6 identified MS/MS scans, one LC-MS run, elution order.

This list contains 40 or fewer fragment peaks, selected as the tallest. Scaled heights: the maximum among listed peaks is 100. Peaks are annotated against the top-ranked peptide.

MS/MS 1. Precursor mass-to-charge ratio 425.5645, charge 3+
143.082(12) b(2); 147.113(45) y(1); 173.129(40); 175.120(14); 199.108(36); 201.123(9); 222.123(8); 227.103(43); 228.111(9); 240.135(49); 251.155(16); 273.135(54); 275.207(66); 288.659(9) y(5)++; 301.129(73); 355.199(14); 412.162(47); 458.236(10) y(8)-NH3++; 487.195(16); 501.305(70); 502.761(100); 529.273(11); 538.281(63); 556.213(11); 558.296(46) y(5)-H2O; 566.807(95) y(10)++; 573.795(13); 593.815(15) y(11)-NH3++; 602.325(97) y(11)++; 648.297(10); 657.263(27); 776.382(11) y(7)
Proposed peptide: AASLRAESRGEK 90%
Backbone bonds with an ion: 5 of 11
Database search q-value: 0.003
Observed mass: 1273.672 Da

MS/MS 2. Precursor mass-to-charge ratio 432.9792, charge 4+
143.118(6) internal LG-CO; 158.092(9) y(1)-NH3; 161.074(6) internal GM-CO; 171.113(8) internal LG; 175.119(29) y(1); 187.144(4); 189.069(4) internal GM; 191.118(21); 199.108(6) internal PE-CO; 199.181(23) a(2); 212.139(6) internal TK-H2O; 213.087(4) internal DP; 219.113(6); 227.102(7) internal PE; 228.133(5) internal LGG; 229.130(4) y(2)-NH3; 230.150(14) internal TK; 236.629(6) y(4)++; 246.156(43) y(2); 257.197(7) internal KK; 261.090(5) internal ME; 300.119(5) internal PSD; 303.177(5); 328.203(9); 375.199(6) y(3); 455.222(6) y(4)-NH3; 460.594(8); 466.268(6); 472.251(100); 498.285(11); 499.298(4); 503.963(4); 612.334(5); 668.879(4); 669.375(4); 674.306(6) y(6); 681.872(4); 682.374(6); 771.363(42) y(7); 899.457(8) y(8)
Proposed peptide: LLGGMETKKPSDPEAR 99%
Backbone bonds with an ion: 7 of 15
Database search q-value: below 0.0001
Observed mass: 1727.888 Da

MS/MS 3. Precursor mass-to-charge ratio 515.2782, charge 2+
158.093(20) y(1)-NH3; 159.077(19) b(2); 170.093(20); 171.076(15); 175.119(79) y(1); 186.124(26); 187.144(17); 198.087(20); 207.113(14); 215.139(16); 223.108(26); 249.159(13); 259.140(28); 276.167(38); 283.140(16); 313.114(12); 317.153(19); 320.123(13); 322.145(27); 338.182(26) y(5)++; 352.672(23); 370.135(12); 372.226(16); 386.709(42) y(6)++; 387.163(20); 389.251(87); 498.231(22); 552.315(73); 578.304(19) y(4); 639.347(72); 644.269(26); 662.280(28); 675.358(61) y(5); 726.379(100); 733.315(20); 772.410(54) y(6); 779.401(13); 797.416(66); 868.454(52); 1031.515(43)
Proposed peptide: TGVPPFQQR 99%
Backbone bonds with an ion: 5 of 8
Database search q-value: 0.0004
Observed mass: 1028.542 Da
Likely co-fragmented peptide: YAASSYLTR (2+), giving 276.17 (y(2)), 389.25 (y(3)), 552.32 (y(4)), 639.35 (y(5)), 726.38 (y(6)), 797.42 (y(7)), 868.45 (y(8))

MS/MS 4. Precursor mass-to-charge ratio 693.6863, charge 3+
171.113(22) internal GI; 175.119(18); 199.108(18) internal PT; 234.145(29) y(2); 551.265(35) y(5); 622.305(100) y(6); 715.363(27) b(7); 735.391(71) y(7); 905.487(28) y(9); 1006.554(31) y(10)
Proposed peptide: KVTAEADSSSPTGILATSESK 90%
Backbone bonds with an ion: 7 of 20
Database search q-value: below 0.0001
Observed mass: 2078.037 Da

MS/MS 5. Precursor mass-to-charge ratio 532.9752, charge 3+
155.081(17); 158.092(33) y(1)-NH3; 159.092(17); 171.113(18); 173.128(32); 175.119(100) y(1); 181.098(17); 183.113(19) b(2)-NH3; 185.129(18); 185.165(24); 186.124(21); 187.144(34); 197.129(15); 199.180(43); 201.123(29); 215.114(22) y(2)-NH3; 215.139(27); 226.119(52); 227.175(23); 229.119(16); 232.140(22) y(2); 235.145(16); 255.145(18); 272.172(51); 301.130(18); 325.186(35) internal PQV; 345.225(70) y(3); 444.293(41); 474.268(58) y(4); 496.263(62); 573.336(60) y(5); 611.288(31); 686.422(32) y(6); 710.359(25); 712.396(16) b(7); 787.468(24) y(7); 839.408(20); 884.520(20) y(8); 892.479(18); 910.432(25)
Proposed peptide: KAPQVSTPTLVEIGR with an M+1 precursor 90%
Backbone bonds with an ion: 8 of 14
Observed mass: 1595.904 Da (M+1 peak)

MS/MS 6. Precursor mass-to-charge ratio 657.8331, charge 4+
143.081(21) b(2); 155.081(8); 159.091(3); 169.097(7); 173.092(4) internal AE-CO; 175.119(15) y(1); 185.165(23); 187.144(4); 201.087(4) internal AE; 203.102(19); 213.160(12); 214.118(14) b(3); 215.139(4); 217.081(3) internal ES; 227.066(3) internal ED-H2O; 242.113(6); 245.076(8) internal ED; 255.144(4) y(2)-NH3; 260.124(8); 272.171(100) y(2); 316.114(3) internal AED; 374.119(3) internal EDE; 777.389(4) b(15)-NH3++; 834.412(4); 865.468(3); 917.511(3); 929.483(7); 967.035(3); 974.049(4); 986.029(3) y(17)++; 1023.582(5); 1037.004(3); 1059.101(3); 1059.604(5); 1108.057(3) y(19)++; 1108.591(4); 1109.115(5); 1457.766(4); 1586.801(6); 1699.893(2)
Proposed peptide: AAAAEDEIETSVRKVESEVVQDPR 90%
Backbone bonds with an ion: 6 of 23
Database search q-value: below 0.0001
Observed mass: 2627.303 Da

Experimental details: The sample material stems from Equus caballus. Protease used: trypsin. Spectra were acquired by HCD fragmentation.